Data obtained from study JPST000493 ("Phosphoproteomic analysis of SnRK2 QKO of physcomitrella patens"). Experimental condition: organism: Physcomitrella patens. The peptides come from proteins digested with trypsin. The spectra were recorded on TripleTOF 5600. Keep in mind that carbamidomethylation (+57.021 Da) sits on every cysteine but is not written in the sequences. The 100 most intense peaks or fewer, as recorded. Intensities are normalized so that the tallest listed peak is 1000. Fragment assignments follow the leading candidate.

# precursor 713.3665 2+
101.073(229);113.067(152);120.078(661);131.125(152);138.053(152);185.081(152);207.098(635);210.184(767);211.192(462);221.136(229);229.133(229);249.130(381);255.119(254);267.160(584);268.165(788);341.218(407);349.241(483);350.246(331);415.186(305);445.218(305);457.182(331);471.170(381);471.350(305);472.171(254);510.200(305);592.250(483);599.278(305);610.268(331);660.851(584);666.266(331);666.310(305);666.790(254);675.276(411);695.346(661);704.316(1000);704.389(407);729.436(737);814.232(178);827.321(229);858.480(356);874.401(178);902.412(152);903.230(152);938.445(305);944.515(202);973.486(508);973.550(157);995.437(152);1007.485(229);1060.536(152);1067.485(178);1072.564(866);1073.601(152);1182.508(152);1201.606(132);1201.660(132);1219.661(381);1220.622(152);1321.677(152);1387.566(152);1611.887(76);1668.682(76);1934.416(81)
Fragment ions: y2+ = 207.098, y9+ = 938.445, b3+ = 341.218, b7+ = 729.436, b8+ = 858.480, b9+ = 973.486, b10+ = 1072.564, y10-H2O+ = 1067.485, b11-H2O+ = 1201.606, imm. F = 120.078
Interpretation: VLQFAGIEDVFTS
Certainty: 99%
Lower-ranked matches: n/a
Modifications: none
Precursor error: -0.2 ppm
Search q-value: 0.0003
Precursor neutral mass: 1424.718 Da
Stretches of unproven order: V1-Q3, A5-I7, T12-S13